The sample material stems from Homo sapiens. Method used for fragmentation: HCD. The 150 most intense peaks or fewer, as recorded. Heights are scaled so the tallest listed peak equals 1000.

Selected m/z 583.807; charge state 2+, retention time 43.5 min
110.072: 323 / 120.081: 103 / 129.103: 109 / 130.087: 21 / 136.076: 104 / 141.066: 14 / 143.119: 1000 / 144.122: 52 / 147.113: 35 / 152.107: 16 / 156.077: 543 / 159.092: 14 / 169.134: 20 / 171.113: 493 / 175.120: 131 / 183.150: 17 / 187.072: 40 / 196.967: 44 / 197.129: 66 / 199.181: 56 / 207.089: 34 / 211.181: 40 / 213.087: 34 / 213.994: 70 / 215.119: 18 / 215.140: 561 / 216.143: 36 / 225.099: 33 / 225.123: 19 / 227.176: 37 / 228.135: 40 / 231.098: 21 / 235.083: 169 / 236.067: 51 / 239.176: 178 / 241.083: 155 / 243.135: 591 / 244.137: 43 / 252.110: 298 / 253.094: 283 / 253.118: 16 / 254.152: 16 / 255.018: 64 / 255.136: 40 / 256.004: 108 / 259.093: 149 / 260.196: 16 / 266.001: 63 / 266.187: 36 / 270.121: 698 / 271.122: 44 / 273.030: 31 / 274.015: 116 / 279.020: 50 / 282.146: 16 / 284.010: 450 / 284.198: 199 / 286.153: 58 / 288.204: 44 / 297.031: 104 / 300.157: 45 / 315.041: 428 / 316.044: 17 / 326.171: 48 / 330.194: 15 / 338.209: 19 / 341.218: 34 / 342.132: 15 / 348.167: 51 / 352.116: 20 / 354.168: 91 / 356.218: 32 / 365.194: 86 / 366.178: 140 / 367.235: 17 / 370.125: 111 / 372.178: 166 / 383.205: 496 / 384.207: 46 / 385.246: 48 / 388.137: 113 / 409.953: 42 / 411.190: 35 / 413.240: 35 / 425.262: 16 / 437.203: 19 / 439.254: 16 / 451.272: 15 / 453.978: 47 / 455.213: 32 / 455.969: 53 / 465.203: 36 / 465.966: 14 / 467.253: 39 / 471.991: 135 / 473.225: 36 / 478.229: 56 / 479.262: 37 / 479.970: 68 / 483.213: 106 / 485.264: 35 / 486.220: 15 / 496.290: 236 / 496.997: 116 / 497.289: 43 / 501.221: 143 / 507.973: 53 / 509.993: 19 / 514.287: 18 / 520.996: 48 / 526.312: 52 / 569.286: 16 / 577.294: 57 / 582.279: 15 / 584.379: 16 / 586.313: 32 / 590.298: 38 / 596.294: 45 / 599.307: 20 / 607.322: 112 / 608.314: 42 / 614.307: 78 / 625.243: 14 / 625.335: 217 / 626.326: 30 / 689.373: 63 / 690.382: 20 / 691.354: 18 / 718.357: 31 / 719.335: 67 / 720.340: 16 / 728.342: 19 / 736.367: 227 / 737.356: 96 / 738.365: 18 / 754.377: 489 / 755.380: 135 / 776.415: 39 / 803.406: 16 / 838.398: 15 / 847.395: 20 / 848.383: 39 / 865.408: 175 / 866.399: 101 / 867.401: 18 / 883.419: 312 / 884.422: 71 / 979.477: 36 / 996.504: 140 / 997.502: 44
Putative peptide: GILEEEIINH
Estimated probability: 99%
PTMs: none | Chemical formula: C51H83N13O18 | Theoretical neutral mass: 1165.5979 Da | Measured neutral mass: 1165.599 Da | Stretches of unproven order: G1-I2
Marked peaks: 156.08 -> y1+, 270.12 -> y2+, 383.21 -> y3+, 496.29 -> y4+, 625.34 -> y5+, 754.38 -> y6+, 883.42 -> y7+, 996.50 -> y8+, 171.11 -> b2+, 284.20 -> b3+, 413.24 -> b4+, 252.11 -> y2-H2O+, 253.09 -> y2-NH3+, 365.19 -> y3-H2O+, 366.18 -> y3-NH3+, 479.26 -> y4-NH3+, 607.32 -> y5-H2O+, 736.37 -> y6-H2O+, 737.36 -> y6-NH3+, 865.41 -> y7-H2O+, 866.40 -> y7-NH3+, 979.48 -> y8-NH3+, 266.19 -> b3-H2O+, 143.12 -> a2+, 385.25 -> a4+, 199.18 -> internal-IL-CO, 215.14 -> internal-LE-CO, 225.12 -> internal-LE-H2O, 227.18 -> internal-IL, 228.14 -> internal-IN, 231.10 -> internal-EE-CO, 241.08 -> internal-EE-H2O, 243.14 -> internal-LE, 259.09 -> internal-EE, 338.21 -> internal-ILE-H2O, 341.22 -> internal-IIN, 354.17 -> internal-LEE-H2O, 356.22 -> internal-ILE, 370.13 -> internal-EEE-H2O, 372.18 -> internal-LEE, 388.14 -> internal-EEE, 485.26 -> internal-ILEE, 501.22 -> internal-LEEE, 110.07 -> Imm-H, 144.12 -> a2+ isotope, 216.14 -> internal-LE-CO isotope, 244.14 -> internal-LE isotope, 271.12 -> y2+ isotope, 384.21 -> y3+ isotope, 497.29 -> y4+ isotope, 738.37 -> y6-NH3+ isotope, 755.38 -> y6+ isotope, 867.40 -> y7-NH3+ isotope, 884.42 -> y7+ isotope, 997.50 -> y8+ isotope